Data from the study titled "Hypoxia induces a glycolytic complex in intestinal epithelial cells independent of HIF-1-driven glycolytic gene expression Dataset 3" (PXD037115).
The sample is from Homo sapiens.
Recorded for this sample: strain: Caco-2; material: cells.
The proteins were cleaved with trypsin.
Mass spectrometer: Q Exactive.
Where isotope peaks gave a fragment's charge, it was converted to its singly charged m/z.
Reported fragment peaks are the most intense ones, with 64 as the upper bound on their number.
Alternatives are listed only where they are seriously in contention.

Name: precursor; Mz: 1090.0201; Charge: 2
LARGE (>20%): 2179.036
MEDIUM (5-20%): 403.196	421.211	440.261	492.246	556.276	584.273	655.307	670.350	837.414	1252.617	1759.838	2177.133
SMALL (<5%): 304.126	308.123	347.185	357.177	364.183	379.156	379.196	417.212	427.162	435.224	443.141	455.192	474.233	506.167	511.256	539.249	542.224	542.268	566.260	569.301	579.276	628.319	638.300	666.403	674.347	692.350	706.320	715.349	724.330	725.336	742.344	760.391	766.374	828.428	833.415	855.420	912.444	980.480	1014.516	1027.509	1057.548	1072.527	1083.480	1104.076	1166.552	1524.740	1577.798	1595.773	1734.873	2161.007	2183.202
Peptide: GYSLYASLGTADFYTEHGVK
Match probability: 99%
Next best: none
Formula: C100H143N23O32
Monoisotopic mass: 2178.0269 Da
Matched intensity: 61%
Cleavages seen: 13 of 19
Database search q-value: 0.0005
Protein match: Multifunctional protein CAD (CAD, P27708)
Precursor neutral mass: 2178.026 Da
Order taken from the database: G1-S3, A11-D12, H17-K20
Peaks accounted for:
308.123,b3
403.196,b4-H2O
421.211,b4
435.224,SLYA internal
440.261,y4
556.276,a5
566.260,b5-H2O
569.301,y5
584.273,b5
655.307,b6
670.350,y6
724.330,b7-H2O
742.344,b7
833.415,y7
837.414,b8-H2O
855.420,b8
912.444,b9
980.480,y8
1166.552,y10
1524.740,y14
1595.773,y15
2179.036,parent